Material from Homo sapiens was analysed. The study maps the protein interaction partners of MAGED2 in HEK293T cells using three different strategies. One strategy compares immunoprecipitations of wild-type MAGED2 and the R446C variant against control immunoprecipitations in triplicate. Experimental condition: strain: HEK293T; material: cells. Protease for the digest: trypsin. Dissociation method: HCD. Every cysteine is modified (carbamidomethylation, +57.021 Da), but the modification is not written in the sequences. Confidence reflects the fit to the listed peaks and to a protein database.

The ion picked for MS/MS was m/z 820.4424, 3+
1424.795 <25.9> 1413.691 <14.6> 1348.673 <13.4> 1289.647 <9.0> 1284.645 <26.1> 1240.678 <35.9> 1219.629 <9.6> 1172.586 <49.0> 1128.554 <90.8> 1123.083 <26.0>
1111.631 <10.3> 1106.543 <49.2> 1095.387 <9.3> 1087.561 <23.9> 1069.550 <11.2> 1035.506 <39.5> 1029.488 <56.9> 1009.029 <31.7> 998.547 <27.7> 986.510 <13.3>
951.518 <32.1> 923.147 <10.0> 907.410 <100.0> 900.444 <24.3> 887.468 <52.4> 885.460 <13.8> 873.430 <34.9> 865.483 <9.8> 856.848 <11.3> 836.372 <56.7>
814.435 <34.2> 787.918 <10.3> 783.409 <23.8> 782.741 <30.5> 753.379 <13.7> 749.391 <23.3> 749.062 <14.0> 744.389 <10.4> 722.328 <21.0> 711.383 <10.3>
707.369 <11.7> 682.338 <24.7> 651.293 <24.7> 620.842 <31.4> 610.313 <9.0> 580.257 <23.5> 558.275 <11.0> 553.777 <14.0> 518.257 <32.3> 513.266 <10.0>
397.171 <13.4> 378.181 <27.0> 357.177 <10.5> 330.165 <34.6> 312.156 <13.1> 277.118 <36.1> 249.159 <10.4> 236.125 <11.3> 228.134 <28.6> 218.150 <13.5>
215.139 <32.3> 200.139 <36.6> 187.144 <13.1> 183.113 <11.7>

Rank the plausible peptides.
LTDLDKAQLLEIAKANAAAMCAK (prob. 0.99)

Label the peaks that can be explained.
187.144: a2+, 200.139: y2-H2O+, 215.139: b2+, 218.150: y2+, 312.156: b3-H2O+, 330.165: b3+, 378.181: y3+, 518.257: y10++, 553.777: y11++, 558.275: b5+, 580.257: y5+, 610.313: y12++, 620.842: b11++, 651.293: y6+, 722.328: y7+, 749.062: y21+++, 749.391: y21+++ isotope, 782.741: y22+++, 787.918: y15++, 814.435: prec-H2O+++, 836.372: y8+, 885.460: b8+, 887.468: y17++, 907.410: y9+, 951.518: y18++, 998.547: b9+, 1009.029: y19++, 1035.506: y10+, 1106.543: y11+, 1111.631: b10+, 1123.083: y21++, 1219.629: y12+, 1240.678: b11+, 1348.673: y13+, 1424.795: b13+